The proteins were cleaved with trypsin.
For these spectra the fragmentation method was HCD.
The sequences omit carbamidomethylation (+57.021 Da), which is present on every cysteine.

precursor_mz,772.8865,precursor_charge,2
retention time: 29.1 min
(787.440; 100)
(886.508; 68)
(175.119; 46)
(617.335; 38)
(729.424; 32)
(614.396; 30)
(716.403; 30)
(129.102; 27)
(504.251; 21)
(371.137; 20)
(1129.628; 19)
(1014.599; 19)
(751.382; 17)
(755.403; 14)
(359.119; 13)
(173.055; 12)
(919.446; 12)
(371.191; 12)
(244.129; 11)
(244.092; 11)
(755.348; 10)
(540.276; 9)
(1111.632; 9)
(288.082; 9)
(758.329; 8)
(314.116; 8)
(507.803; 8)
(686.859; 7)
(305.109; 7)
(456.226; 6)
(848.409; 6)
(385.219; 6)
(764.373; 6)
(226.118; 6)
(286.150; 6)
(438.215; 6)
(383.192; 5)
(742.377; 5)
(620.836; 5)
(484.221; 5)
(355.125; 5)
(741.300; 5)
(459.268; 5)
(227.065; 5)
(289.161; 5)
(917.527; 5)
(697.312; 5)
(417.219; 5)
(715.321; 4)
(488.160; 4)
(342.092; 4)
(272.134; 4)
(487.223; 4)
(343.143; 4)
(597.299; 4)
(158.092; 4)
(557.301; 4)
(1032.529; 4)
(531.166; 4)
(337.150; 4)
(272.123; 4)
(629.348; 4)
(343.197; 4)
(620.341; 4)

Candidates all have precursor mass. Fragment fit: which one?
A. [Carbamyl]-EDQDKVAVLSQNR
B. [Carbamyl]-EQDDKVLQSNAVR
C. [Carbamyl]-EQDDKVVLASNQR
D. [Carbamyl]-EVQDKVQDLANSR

Choice A ([Carbamyl]-EDQDKVAVLSQNR).

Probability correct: 99%
Fragment annotation:
- y1-NH3, 158.092
- b1, 173.055
- y1, 175.119
- int(DQ), 244.092
- int(DK), 244.129
- y2-NH3, 272.134
- b2, 288.082
- y2, 289.161
- int(DKV), 343.197
- int(DQD), 359.119
- y7-H2O++, 385.219
- y3, 417.219
- y4-NH3, 487.223
- y4, 504.251
- y9++, 507.803
- b4, 531.166
- y5, 617.335
- y11-H2O++, 620.341
- y11-NH3++, 620.836
- y11++, 629.348
- y12++, 686.859
- y6, 716.403
- b6-NH3, 741.300
- b6, 758.329
- prec-NH3++, 764.373
- y7, 787.440
- y8, 886.508
- y9, 1014.599
- y10, 1129.628